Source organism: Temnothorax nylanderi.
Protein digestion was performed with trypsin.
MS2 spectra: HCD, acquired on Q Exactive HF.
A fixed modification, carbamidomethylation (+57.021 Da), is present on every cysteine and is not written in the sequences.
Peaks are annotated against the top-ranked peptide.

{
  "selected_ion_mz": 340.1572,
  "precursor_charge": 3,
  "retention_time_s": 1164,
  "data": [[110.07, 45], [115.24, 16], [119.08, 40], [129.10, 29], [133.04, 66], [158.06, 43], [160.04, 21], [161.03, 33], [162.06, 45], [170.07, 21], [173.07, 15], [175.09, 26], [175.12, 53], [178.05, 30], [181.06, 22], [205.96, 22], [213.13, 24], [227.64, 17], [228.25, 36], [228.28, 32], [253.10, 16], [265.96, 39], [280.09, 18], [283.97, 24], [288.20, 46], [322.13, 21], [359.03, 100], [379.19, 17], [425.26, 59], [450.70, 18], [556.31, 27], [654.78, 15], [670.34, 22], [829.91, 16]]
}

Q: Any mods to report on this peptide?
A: Negative.

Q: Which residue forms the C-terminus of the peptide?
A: Arginine, R.

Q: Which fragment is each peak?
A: 175.12 is y1, 288.20 is y2, 425.26 is y3, 213.13 is y3^2, 556.31 is y4, 670.34 is y5, 379.19 is y6^2, 450.70 is y7-NH3^2, 110.07 is immonium H, 133.04 is immonium C(cam)

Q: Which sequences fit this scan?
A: TCSNMHIR, confident

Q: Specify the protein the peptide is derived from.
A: Hemocytin isoform X1 (LOC112468038, A0A6J1RJ60, Temnothorax curvispinosus), residues 1163 to 1170; the same sequence is also encoded elsewhere (other genes: 1).

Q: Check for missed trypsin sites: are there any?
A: Missed cleavages: none.